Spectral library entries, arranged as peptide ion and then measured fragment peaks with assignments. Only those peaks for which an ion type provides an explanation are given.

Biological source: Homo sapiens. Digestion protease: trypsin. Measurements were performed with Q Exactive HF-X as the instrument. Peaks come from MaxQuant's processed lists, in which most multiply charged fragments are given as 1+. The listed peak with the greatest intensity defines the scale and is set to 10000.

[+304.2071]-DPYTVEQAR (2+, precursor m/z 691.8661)
1382.724, 2499 [parent]
1009.518, 273 [b6]
963.490, 10000 [y8]
946.464, 455 [y8-NH3]
945.480, 262 [y8-H2O]
880.477, 148 [b5]
781.407, 367 [b4]
763.396, 390 [b4-H2O]
718.343, 135 [int. PYTVEQ]
703.373, 180 [y6]
680.358, 304 [b3]
602.326, 138 [y5]
590.282, 195 [int. PYTVE]
517.296, 107 [b2]
503.257, 189 [y4]
461.240, 141 [int. PYTV]
420.242, 2412 [b1]
374.215, 819 [y3]
362.171, 386 [int. PYT]
344.161, 295 [int. PYT-H2O]
305.214, 1003 [whole tag]
246.156, 157 [y2]
229.130, 191 [y2-NH3]
175.119, 1521 [y1]
158.092, 359 [y1-NH3]
136.076, 102 [Y immonium]
112.087, 192 [R-NH3 immonium]
Certainty: very strong

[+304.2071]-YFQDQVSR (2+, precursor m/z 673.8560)
1346.706, 2270 [parent]
986.492, 1049 [b5]
958.498, 361 [a5]
879.432, 1551 [y7]
862.406, 236 [y7-NH3]
858.433, 2637 [b4]
743.406, 1120 [b3]
732.364, 370 [y6]
715.409, 275 [a3]
715.339, 371 [y6-NH3]
615.348, 1805 [b2]
604.306, 561 [y5]
587.352, 388 [a2]
587.279, 419 [y5-NH3]
586.293, 251 [y5-H2O]
519.220, 749 [int. FQDQ]
489.278, 10000 [y4]
472.251, 1314 [y4-NH3]
471.268, 1938 [y4-H2O]
471.221, 342 [int. QDQV]
468.279, 3069 [b1]
440.284, 998 [a1]
391.161, 1280 [int. FQD]
372.151, 1071 [int. QDQ]
361.220, 759 [y3]
344.193, 483 [y3-NH3]
343.162, 481 [int. DQV]
305.214, 1491 [whole tag]
262.151, 1099 [y2]
245.125, 1666 [y2-NH3]
244.141, 214 [y2-H2O]
175.119, 4952 [y1]
158.093, 1783 [y1-NH3]
157.108, 376 [y1-H2O]
136.076, 1668 [Y immonium]
120.081, 3323 [F immonium]
112.087, 817 [R-NH3 immonium]
Certainty: very strong

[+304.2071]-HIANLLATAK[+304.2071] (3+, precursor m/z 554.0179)
966.606, 151 [b6]
853.523, 2942 [b5]
807.528, 408 [y5]
740.438, 10000 [b4]
712.443, 1450 [a4]
694.444, 1604 [y4]
676.433, 387 [y4-H2O]
626.395, 3303 [b3]
623.406, 1414 [y3]
605.396, 102 [y3-H2O]
598.400, 231 [a3]
527.363, 514 [a2]
522.358, 1428 [y2]
451.321, 1979 [y1]
442.274, 3972 [b1]
404.263, 106 [y5 2+]
361.718, 159 [b4-H2O 2+]
305.214, 699 [whole tag]
299.172, 311 [int. IAN]
228.135, 150 [int. NL]
221.640, 687 [b1 2+]
200.140, 288 [int. NL-CO]
186.088, 266 [int. AN]
185.129, 208 [int. IA]
173.092, 176 [int. AT]
157.134, 119 [int. IA-CO]
155.082, 156 [int. AT-H2O]
145.097, 273 [int. AT-CO]
110.072, 1534 [H immonium]
Certainty: very strong

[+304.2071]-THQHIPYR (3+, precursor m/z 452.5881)
950.502, 152 [y7]
813.439, 793 [y6]
808.439, 715 [b4]
796.411, 477 [y6-NH3]
780.444, 1991 [a4]
685.379, 2437 [y5]
671.381, 2678 [b3]
643.385, 463 [a3]
548.320, 2480 [y4]
543.322, 1649 [b2]
531.293, 245 [y4-NH3]
525.311, 493 [b2-H2O]
515.327, 1733 [a2]
435.235, 6235 [y3]
418.208, 1564 [y3-NH3]
417.225, 306 [y3-H2O]
406.262, 1852 [b1]
396.209, 188 [b4-NH3 2+]
379.209, 355 [int. QHI]
378.267, 275 [a1]
343.193, 238 [y5 2+]
338.183, 412 [y2]
321.156, 623 [y2-NH3]
305.215, 592 [whole tag]
272.164, 414 [b2 2+]
266.125, 550 [int. HQ]
261.124, 496 [int. PY]
251.151, 533 [int. HI]
233.129, 683 [int. PY-CO]
223.155, 1164 [int. HI-CO]
175.119, 4258 [y1]
158.093, 612 [y1-NH3]
136.076, 409 [Y immonium]
112.087, 202 [R-NH3 immonium]
110.072, 10000 [H immonium]
Certainty: very strong